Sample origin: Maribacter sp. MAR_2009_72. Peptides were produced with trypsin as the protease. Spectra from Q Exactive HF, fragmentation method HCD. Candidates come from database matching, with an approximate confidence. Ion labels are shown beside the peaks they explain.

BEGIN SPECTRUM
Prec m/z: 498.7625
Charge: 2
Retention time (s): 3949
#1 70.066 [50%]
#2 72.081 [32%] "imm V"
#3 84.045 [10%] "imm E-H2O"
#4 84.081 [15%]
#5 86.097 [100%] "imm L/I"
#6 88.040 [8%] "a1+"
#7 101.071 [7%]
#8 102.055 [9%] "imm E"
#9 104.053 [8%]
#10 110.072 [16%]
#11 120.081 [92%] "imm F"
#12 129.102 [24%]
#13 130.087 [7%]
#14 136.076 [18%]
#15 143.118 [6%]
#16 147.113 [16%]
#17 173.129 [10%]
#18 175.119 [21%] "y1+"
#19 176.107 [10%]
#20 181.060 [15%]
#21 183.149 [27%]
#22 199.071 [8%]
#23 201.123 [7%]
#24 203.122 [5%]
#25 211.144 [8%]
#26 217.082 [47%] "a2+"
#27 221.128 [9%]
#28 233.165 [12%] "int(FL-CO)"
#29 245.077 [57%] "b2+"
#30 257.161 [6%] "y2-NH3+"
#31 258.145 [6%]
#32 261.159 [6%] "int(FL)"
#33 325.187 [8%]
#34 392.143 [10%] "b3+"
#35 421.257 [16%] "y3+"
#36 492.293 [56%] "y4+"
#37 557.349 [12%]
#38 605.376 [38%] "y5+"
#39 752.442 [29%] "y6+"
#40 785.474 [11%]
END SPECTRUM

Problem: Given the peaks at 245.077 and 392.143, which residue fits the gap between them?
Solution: The two peaks differ by 147.066; this matches phenylalanine (F), residue mass 147.068.

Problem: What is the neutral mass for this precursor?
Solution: That works out to 995.510 Da: (m/z − 1.00728) × 2.

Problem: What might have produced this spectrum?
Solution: DEFLAFVR, 99%

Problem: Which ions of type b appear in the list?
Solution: b2 and b3.